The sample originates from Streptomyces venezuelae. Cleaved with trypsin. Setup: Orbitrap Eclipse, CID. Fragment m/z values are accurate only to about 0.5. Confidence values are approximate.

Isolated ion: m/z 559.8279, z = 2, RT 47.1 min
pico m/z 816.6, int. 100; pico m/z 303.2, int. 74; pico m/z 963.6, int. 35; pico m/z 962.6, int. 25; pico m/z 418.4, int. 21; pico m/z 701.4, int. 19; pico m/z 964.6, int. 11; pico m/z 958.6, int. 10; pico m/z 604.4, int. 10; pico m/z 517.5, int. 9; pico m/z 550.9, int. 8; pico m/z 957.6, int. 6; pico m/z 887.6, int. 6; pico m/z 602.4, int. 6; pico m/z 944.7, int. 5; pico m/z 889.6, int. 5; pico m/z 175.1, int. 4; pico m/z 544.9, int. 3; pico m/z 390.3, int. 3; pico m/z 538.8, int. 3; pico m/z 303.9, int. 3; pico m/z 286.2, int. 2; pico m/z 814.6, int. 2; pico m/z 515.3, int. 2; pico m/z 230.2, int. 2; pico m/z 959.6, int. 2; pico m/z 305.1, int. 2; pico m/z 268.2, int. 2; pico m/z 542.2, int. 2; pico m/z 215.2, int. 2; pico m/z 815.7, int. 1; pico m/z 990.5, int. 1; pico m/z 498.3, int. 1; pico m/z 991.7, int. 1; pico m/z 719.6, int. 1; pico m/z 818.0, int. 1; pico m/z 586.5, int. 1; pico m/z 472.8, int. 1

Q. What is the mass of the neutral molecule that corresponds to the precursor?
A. 1117.641 Da, calculated as (m/z − 1.00728) × 2.

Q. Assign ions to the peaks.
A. y1 = 175.1, y3 = 303.2, y5 = 515.3, y6 = 602.4, y7 = 701.4, b2 = 517.5, b3 = 604.4, b5 = 816.6, b6 = 887.6, b7 = 944.7, y3-NH3 = 286.2, b3-H2O = 586.5, a1 = 390.3, b1 or y4 = 418.4, parent-H2O++ = 550.9

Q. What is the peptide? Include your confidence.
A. (+304.21)-IVSPDAGR, high